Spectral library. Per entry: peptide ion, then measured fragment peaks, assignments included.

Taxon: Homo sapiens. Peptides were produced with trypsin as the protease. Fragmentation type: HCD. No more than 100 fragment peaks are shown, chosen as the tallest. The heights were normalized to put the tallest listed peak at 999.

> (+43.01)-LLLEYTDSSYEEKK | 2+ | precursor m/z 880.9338
129.066 ... 12;
129.102 ... 529 "a1";
130.086 ... 18 "y1-NH3";
136.076 ... 116 "imm(Y)";
147.113 ... 92 "y1";
148.509 ... 11;
157.097 ... 681 "b1";
157.110 ... 31;
167.701 ... 12;
168.242 ... 12;
169.134 ... 11;
171.148 ... 11;
172.409 ... 11;
175.118 ... 17;
199.180 ... 212 "int. LL-CO";
200.139 ... 21;
212.103 ... 12;
215.139 ... 51 "int. LE-CO";
223.105 ... 18 "int. SY-CO";
227.175 ... 183 "int. LL";
234.298 ... 23;
240.134 ... 51 "int. EK-H2O";
242.185 ... 84 "a2";
243.133 ... 183 "int. LE";
247.107 ... 15 "int. YT-H2O";
251.102 ... 22 "int. SY";
257.195 ... 19 "y2-H2O";
258.145 ... 30 "int. EK";
258.179 ... 15 "y2-NH3";
265.118 ... 48 "int. YT";
270.180 ... 999 "b2";
275.103 ... 16 "int. EY-H2O";
275.206 ... 113 "y2";
293.112 ... 67 "int. EY";
307.115 ... 63;
354.047 ... 12;
356.216 ... 97 "int. LLE";
376.150 ... 51;
380.146 ... 21 "int. YTD";
383.264 ... 296 "b3";
386.239 ... 52 "y3-H2O";
387.193 ... 15;
404.249 ... 46 "y3";
406.195 ... 21 "int. LEY";
407.156 ... 14;
422.156 ... 22 "int. YEE";
443.262 ... 18;
457.347 ... 12;
457.522 ... 13;
467.176 ... 21 "int. YTDS";
469.303 ... 14;
491.176 ... 16;
509.190 ... 15 "int. EYTD";
512.308 ... 48 "b4";
533.293 ... 85 "y4";
536.203 ... 16;
578.204 ... 13;
596.225 ... 19;
647.235 ... 20;
683.254 ... 18;
689.805 ... 16 "y11(2+)";
696.355 ... 94 "y5";
765.099 ... 14;
783.388 ... 64 "y6";
812.287 ... 23;
853.414 ... 20;
870.417 ... 190 "y7";
922.384 ... 16;
975.356 ... 16;
985.447 ... 118 "y8";
1068.494 ... 20;
1086.494 ... 204 "y9";
1088.482 ... 25;
1231.548 ... 21 "y10-H2O";
1249.557 ... 265 "y10";
1317.883 ... 13;
1360.595 ... 74 "y11-H2O";
1378.587 ... 167 "y11";
1491.688 ... 110 "y12"
Posterior probability: 99%

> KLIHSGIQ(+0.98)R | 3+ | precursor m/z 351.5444
110.071 ... 799 "imm(H)";
112.087 ... 21 "imm(R-NH3)";
116.071 ... 20;
120.081 ... 32;
122.081 ... 13;
129.102 ... 197;
136.076 ... 36;
143.118 ... 22;
145.060 ... 18 "int. SG";
147.113 ... 11;
152.584 ... 11 "y2(2+)";
154.061 ... 16;
156.076 ... 22;
157.109 ... 13 "y1-H2O";
158.092 ... 64 "y1-NH3";
166.061 ... 71;
172.071 ... 13;
175.119 ... 460 "y1";
185.985 ... 12;
192.424 ... 12;
197.164 ... 181;
199.180 ... 330 "int. LI-CO";
209.126 ... 16 "y3(2+)";
219.149 ... 15;
221.139 ... 20;
223.155 ... 65 "int. IH-CO";
224.157 ... 389;
224.178 ... 15 "b2-H2O";
225.098 ... 120 "int. HS";
226.120 ... 17;
227.175 ... 27 "int. LI";
232.671 ... 18;
234.124 ... 70;
238.155 ... 193 "b4-NH3(2+)";
243.133 ... 19 "int. IQ(+0.98)";
244.299 ... 15;
246.667 ... 27 "b4(2+)";
251.150 ... 227 "int. IH";
258.144 ... 16 "int. SGI";
267.673 ... 30;
269.124 ... 68;
272.667 ... 17;
279.143 ... 15;
281.153 ... 24 "y5(2+)";
281.671 ... 17 "b5-NH3(2+)";
282.116 ... 15;
283.142 ... 15;
284.008 ... 79;
286.150 ... 19 "y2-H2O";
287.135 ... 66 "y2-NH3";
295.012 ... 63;
301.175 ... 16;
303.177 ... 24;
304.161 ... 247 "y2";
305.991 ... 57;
308.986 ... 16;
310.181 ... 27 "b6-NH3(2+)";
320.171 ... 17 "int. IHS-H2O";
334.224 ... 16;
337.259 ... 30 "b3-H2O";
338.184 ... 18 "int. IHS";
338.244 ... 67 "b3-NH3";
339.866 ... 348;
340.677 ... 999 "y6-H2O(2+)";
345.870 ... 75 "precursor-NH3(3+)";
346.227 ... 40;
349.191 ... 93;
349.682 ... 759 "y6(2+)";
355.268 ... 35 "b3";
364.233 ... 144 "int. LIH";
392.225 ... 40;
397.218 ... 189 "y7-H2O(2+)";
406.225 ... 108 "y7(2+)";
411.215 ... 19;
417.244 ... 171 "y3";
426.994 ... 16;
436.240 ... 65;
441.729 ... 16;
444.755 ... 30;
445.245 ... 27;
447.308 ... 23;
453.761 ... 165 "y8-H2O(2+)";
457.240 ... 32 "y4-NH3";
462.769 ... 77 "y8(2+)";
473.280 ... 62;
474.265 ... 606 "y4";
474.329 ... 27;
475.262 ... 153;
492.330 ... 27 "b4";
524.245 ... 24;
531.289 ... 24;
543.288 ... 136 "y5-H2O";
560.315 ... 123;
561.298 ... 993 "y5";
571.285 ... 200;
680.343 ... 166 "y6-H2O";
697.371 ... 25;
698.358 ... 367 "y6";
963.502 ... 19;
1040.819 ... 18
Posterior probability: 99%